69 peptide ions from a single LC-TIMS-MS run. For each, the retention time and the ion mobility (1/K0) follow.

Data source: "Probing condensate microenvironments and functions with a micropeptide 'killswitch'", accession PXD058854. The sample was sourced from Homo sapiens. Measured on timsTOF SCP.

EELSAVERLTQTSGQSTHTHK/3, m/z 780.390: 25.8 min, 1/K0 1.036
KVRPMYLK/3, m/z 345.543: 14.4 min, 1/K0 0.703
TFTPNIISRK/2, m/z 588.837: 26.1 min, 1/K0 0.922
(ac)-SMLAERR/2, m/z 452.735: 19.9 min, 1/K0 0.802
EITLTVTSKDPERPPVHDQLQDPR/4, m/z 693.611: 28.9 min, 1/K0 0.985
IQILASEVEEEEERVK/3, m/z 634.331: 36.8 min, 1/K0 0.898
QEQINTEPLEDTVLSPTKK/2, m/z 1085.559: 36.4 min, 1/K0 1.243
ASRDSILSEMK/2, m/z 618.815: 24.8 min, 1/K0 0.941
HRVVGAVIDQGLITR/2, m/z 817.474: 29.5 min, 1/K0 1.089
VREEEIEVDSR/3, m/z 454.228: 16.6 min, 1/K0 0.770
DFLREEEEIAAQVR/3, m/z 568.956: 43.4 min, 1/K0 0.838
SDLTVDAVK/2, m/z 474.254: 21.7 min, 1/K0 0.793
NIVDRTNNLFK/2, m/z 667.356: 29.9 min, 1/K0 0.967
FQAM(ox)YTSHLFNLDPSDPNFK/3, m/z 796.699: 43.9 min, 1/K0 0.914
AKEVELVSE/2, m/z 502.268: 21.0 min, 1/K0 0.837
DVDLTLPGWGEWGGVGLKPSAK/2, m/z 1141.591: 54.5 min, 1/K0 1.283
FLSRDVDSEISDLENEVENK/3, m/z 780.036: 46.9 min, 1/K0 0.904
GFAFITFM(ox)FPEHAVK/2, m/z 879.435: 52.1 min, 1/K0 1.160
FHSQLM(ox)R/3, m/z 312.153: 12.4 min, 1/K0 0.647
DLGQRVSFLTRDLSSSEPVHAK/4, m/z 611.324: 38.6 min, 1/K0 0.858
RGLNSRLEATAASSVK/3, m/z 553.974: 19.7 min, 1/K0 0.879
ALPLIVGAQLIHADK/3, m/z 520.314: 47.1 min, 1/K0 0.872
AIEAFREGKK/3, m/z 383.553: 13.2 min, 1/K0 0.664
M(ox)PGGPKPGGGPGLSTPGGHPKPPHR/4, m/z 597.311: 16.6 min, 1/K0 0.913
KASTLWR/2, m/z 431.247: 16.6 min, 1/K0 0.765
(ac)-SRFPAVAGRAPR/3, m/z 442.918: 22.8 min, 1/K0 0.819
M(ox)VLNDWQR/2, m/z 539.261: 23.7 min, 1/K0 0.868
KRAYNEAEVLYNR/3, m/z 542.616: 19.2 min, 1/K0 0.827
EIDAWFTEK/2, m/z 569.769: 38.0 min, 1/K0 0.871
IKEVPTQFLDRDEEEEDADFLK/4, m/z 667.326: 39.7 min, 1/K0 0.869
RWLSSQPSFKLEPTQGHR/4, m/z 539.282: 29.5 min, 1/K0 0.825
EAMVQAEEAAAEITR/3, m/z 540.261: 36.8 min, 1/K0 0.840
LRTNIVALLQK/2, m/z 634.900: 38.2 min, 1/K0 0.971
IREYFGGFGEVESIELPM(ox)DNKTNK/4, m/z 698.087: 42.7 min, 1/K0 0.944
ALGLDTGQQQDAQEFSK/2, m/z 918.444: 29.2 min, 1/K0 1.105
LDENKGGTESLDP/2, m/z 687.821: 19.3 min, 1/K0 0.944
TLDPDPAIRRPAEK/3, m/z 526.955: 18.3 min, 1/K0 0.784
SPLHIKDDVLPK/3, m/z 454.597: 27.1 min, 1/K0 0.795
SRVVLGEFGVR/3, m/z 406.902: 31.7 min, 1/K0 0.763
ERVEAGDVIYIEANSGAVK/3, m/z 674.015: 34.5 min, 1/K0 0.958
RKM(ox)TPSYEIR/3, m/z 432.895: 13.2 min, 1/K0 0.781
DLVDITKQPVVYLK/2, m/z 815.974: 43.5 min, 1/K0 1.106
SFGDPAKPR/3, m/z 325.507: 13.2 min, 1/K0 0.695
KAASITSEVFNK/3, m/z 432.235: 25.0 min, 1/K0 0.745
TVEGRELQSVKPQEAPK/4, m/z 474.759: 17.5 min, 1/K0 0.811
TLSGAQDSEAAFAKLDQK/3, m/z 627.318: 30.8 min, 1/K0 0.905
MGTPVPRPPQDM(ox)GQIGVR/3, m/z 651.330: 27.3 min, 1/K0 0.835
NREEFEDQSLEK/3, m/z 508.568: 17.6 min, 1/K0 0.777
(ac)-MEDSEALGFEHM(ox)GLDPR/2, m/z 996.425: 40.4 min, 1/K0 1.228
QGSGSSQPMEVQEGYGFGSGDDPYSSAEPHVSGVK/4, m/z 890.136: 35.6 min, 1/K0 1.020
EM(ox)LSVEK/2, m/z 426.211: 14.5 min, 1/K0 0.812
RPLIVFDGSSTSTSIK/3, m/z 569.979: 34.7 min, 1/K0 0.886
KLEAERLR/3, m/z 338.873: 12.4 min, 1/K0 0.680
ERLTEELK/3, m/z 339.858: 16.9 min, 1/K0 0.682
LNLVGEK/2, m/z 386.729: 21.3 min, 1/K0 0.739
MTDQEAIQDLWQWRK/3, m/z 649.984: 45.9 min, 1/K0 0.887
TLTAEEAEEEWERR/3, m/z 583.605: 30.5 min, 1/K0 0.855
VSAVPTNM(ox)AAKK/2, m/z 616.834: 11.8 min, 1/K0 0.965
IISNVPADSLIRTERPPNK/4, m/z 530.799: 30.4 min, 1/K0 0.855
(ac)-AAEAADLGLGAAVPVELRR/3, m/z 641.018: 49.1 min, 1/K0 0.917
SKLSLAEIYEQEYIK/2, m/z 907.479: 41.0 min, 1/K0 1.156
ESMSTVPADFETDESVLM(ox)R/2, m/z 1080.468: 40.9 min, 1/K0 1.230
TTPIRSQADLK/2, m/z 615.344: 14.8 min, 1/K0 0.968
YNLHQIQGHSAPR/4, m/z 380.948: 16.2 min, 1/K0 0.724
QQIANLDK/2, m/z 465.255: 16.1 min, 1/K0 0.805
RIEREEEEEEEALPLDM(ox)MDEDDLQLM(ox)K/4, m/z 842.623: 40.0 min, 1/K0 0.873
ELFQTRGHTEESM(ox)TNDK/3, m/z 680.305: 14.6 min, 1/K0 0.905
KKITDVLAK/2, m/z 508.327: 17.7 min, 1/K0 0.840
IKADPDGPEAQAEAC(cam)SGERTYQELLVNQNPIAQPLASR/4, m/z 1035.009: 42.6 min, 1/K0 1.043